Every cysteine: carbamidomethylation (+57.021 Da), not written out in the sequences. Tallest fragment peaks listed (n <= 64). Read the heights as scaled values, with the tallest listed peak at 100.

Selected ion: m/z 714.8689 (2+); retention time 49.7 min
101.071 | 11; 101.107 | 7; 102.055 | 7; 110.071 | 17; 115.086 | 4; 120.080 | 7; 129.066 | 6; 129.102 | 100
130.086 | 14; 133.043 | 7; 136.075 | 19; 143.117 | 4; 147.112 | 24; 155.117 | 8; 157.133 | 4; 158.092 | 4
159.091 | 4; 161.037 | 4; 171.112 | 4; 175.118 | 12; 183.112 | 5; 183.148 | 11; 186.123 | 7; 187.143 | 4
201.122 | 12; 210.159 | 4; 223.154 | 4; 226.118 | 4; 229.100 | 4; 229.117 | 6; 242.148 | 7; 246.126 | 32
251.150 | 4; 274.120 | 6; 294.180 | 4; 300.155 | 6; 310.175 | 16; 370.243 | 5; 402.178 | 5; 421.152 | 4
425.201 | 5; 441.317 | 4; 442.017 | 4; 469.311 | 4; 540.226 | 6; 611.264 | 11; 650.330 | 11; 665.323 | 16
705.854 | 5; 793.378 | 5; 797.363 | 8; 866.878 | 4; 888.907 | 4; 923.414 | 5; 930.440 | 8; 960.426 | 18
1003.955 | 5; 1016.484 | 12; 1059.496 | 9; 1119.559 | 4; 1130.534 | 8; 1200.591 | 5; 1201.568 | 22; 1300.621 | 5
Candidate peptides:
#1 KVAAVYSVADDYK (99%)
Modifications: none | Molecular formula: C65H101N15O21 | Calculated mass: 1427.7296 Da | Precursor mass error: -4.5 ppm | Explained intensity: 49% | Backbone bonds with an ion: 10 of 12 | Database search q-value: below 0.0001 | Protein's organism: Sparus aurata
Matched peaks: 101.107 -> a1+ | 129.102 -> y1-H2O+ | 130.086 -> y1-NH3+ | 136.075 -> imm Y | 147.112 -> y1+ | 210.159 -> b2-H2O+ | 242.148 -> internal-VAA | 310.175 -> y2+ | 370.243 -> b4+ | 425.201 -> y3+ | 441.317 -> a5+ | 469.311 -> b5+ | 540.226 -> y4+ | 611.264 -> y5+ | 797.363 -> y7+ | 960.426 -> y8+ | 1059.496 -> y9+ | 1119.559 -> b11+ | 1130.534 -> y10+ | 1201.568 -> y11+
Likely also present: CLQSSSGKPDQQTELTYHQPYTER, 4+, precursor 714.08. Ions: 175.118 -> y1+ | 274.120 -> b2+ | 402.178 -> b3+ | 665.323 -> y5+ | 793.378 -> y6+ | 930.440 -> y7+

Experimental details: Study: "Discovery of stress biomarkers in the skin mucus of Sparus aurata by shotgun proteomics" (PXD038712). Sample organism: Sparus aurata. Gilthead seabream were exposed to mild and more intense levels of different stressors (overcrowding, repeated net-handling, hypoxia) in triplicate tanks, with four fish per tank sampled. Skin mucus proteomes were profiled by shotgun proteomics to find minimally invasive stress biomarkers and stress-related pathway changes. Conditions of this sample: material: skin mucus; treatment: hypoxia. Digestion enzyme: trypsin. Tandem mass spectra were obtained on Q Exactive.